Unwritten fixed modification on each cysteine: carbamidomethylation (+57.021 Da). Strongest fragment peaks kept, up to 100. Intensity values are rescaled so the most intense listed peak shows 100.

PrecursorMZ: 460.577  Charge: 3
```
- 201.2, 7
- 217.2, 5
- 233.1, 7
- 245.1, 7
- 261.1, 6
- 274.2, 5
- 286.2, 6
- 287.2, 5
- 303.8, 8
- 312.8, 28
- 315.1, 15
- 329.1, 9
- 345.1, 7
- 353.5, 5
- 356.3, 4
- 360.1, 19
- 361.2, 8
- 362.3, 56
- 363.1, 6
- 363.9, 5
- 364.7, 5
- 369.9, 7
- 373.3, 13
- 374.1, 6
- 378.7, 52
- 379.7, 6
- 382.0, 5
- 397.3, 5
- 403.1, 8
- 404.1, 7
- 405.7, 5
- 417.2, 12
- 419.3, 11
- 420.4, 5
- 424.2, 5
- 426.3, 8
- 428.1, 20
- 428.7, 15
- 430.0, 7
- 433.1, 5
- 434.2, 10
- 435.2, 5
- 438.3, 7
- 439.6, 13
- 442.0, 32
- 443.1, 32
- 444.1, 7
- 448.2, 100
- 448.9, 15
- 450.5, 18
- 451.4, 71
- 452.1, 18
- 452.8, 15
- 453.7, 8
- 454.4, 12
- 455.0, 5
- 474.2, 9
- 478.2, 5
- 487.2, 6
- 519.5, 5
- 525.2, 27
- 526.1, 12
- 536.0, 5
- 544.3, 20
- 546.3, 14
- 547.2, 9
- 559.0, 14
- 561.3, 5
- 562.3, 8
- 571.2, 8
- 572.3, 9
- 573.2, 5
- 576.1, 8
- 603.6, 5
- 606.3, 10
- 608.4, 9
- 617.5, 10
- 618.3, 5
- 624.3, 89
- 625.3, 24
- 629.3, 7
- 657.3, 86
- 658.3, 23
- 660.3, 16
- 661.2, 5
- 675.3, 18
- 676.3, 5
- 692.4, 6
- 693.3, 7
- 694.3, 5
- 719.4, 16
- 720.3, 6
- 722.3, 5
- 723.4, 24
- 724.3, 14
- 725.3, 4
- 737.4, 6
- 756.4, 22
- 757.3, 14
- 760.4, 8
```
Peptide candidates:
1) KNDEGLVVNTYK 0.99
Calculated monoisotopic mass: 1378.7092 Da | Matched intensity: 36% | Bonds covered: 5 of 11 | From protein: Ferredoxin--NADP reductase, chloroplastic (KP509_32G074200, A0A8T2QW06) | Species: Ceratopteris richardii | Order not fixed by the main ion series: K1-E4, N9-K12
Fragment annotation:
* 312.8 = y5(2+)
* 329.1 = b6(2+)
* 362.3 = y6(2+)
* 378.7 = b7(2+)
* 487.2 = b4
* 525.2 = y4
* 526.1 = y4+i
* 544.3 = b5
* 606.3 = y5-H2O
* 617.5 = b11(2+) or y11-H2O(2+)
* 624.3 = y5
* 625.3 = y5+i
* 657.3 = b6
* 658.3 = b6+i
* 723.4 = y6
* 724.3 = y6+i
* 756.4 = b7

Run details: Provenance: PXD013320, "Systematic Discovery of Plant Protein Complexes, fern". The biological material was derived from Ceratopteris richardii. Sample conditions: run type: fraction series; material: frond extract; extract: native extract, size exclusion chromatography. Digestion enzyme: trypsin. The instrument used was Orbitrap Fusion. MS2 resolution: low (0.5 m/z tolerance).